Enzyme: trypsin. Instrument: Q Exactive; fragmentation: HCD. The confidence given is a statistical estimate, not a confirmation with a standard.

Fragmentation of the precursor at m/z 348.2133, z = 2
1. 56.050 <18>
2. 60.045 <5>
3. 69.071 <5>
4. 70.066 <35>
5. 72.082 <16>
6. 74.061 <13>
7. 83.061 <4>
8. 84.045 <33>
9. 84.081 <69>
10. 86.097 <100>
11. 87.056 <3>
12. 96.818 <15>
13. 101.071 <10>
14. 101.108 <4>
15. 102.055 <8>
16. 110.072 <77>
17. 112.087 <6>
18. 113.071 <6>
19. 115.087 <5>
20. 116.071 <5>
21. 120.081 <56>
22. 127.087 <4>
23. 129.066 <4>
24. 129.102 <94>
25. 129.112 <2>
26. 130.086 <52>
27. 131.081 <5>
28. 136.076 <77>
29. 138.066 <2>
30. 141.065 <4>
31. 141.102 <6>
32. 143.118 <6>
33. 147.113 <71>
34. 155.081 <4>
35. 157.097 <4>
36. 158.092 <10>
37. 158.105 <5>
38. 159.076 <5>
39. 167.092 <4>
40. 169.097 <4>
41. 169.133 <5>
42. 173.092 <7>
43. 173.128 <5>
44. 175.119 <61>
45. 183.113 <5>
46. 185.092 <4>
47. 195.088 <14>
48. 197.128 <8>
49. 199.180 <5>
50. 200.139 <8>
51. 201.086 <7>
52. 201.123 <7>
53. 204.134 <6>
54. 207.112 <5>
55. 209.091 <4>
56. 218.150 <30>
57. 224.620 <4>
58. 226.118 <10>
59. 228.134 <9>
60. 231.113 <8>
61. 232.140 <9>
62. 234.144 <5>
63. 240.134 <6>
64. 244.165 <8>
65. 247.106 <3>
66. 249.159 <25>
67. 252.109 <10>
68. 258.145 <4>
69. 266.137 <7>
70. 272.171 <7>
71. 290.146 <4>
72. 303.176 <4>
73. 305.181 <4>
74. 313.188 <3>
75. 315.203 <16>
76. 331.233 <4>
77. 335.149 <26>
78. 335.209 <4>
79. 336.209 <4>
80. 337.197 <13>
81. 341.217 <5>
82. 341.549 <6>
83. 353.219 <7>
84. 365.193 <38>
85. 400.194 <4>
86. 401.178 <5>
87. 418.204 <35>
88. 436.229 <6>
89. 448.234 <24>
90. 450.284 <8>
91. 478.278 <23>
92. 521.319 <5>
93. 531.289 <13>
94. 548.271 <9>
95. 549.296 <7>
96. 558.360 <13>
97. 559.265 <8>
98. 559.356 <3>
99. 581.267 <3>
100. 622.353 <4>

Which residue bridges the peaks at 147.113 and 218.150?
The observed gap, 71.037, agrees with the residue mass of alanine (A), 71.037.

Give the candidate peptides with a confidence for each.
HGGILAK (secure)

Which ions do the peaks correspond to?
147.113 y1, 218.150 y2, 331.233 y3, 558.360 y6, 195.088 b2, 252.109 b3, 365.193 b4, 478.278 b5, 129.102 y1-H2O, 130.086 y1-NH3, 200.139 y2-H2O, 201.123 y2-NH3, 167.092 a2, 337.197 a4, 450.284 a5, 228.134 internal GGI, 341.217 internal GGIL, 84.081 imm. K-NH3, 86.097 imm. L/I, 101.108 imm. K, 110.072 imm. H

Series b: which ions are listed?
b2, b3, b4 and b5.